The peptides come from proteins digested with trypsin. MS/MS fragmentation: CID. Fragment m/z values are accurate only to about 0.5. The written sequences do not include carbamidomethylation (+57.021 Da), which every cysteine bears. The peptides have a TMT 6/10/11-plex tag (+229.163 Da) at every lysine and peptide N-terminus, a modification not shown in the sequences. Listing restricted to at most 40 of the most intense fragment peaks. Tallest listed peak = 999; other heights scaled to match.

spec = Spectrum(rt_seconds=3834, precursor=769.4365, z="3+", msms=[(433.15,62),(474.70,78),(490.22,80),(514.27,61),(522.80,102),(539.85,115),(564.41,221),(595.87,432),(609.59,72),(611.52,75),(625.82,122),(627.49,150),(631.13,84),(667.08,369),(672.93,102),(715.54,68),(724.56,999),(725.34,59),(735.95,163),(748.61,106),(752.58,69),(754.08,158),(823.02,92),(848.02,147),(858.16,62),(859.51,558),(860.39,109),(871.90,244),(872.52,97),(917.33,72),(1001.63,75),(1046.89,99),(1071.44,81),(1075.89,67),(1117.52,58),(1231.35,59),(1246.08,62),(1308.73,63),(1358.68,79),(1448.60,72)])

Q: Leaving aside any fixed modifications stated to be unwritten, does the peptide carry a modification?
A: No, there is none to report.

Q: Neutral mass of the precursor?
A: Using (m/z − 1.00728) × 3, the mass is 2305.288 Da.

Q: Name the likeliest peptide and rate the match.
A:
  LVANPSHLEAADPVVMGK: 99%

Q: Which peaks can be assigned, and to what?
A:
  724.56 b5 or b12^2+
  859.51 y6
  595.87 b9^2+
  667.08 b11^2+
  871.90 b15^2+
  564.41 y3
  627.49 b4
  860.39 y6 iso1
  748.61 y12^2+
  1358.68 y11
  609.59 b4-H2O
  715.54 b12-H2O^2+

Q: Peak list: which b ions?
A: b4, b9, b11 and b15.